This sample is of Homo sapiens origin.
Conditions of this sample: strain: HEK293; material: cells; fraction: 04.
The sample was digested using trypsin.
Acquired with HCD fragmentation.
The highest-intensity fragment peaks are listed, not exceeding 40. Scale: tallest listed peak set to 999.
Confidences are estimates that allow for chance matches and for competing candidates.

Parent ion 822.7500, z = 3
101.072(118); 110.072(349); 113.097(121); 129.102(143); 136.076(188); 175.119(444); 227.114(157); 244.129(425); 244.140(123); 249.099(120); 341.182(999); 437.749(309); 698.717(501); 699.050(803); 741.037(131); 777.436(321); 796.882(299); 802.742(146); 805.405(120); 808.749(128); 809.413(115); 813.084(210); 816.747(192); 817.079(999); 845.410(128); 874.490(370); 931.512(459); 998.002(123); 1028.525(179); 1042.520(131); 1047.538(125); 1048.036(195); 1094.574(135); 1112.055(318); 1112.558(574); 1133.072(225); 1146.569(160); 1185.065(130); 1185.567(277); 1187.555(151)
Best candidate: SREVSGFRGGGGGPAYGPPPSLHAR
Assignment confidence: 0.90
Lower-ranked matches: none in contention
Molecular formula: C107H164N36O32
Monoisotopic mass: 2465.2312 Da
Bond coverage: 9 of 24
Source protein: Msx2-interacting protein (SPEN, Q96T58)
Taxon: Homo sapiens
Precursor neutral mass: 2465.228 Da
Stretches of unproven order: S1-R2, S5-A15, P19-L22, H23-A24
Assignments: 110.072 is imm(H), 136.076 is imm(Y), 175.119 is y1, 227.114 is b2-NH3, 244.129 is int(VSG), 244.140 is b2, 437.749 is y8(2+), 777.436 is y7, 796.882 is b17(2+), 816.747 is precursor-H2O(3+), 817.079 is precursor-NH3(3+), 845.410 is b18(2+), 874.490 is y8, 931.512 is y9, 998.002 is y21(2+), 1042.520 is b22(2+), 1047.538 is y22(2+), 1048.036 is y22(2+) iso1, 1094.574 is y10, 1112.055 is y23(2+), 1112.558 is y23(2+) iso1, 1146.569 is b24(2+), 1187.555 is b13-NH3